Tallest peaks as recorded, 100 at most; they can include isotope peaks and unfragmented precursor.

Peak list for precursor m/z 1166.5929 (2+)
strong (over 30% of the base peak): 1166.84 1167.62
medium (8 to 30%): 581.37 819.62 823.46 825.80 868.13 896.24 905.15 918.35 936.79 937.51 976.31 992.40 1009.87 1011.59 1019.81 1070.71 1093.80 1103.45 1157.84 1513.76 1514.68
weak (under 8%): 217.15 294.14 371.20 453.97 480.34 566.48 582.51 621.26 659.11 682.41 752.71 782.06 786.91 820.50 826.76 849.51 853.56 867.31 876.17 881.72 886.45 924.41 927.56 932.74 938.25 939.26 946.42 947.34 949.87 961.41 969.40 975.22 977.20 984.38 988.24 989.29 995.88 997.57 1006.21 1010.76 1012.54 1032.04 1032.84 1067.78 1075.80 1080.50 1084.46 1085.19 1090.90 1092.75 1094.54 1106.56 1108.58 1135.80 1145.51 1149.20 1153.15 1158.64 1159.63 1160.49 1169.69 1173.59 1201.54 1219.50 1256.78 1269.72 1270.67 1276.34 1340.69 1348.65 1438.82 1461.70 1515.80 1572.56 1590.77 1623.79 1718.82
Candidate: FPPVLLRPGEEYDHTTWFK
P(correct): 0.99
Elemental formula: C112H158N26O29 | Calculated monoisotopic mass: 2331.1688 Da | Protein: Galactose mutarotase (GALM, Q96C23) | Location: 320-338 | Taxon: Homo sapiens
Peak assignments: 294.14 [y2]; 480.34 [y3]; 581.37 [y4]; 682.41 [y5]; 819.62 [y6]; 946.42 [y15^2]; 823.46 [b7]; 1106.56 [b10]; 1513.76 [b13]; 1080.50 [y8-17]; 217.15 [a2]; 1157.84 [precursor-18^2]; 820.50 [y6 M+1]; 1514.68 [b13 M+1]

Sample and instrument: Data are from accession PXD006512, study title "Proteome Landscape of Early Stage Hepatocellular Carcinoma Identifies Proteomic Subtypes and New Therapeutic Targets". The sample was obtained from Homo sapiens. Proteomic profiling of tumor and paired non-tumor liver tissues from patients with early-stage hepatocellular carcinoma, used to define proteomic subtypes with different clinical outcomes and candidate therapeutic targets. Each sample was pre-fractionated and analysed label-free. The proteins were cleaved with trypsin. MS instrument: Orbitrap Fusion | fragmentation: HCD. MS2 resolution: low (0.5 m/z tolerance).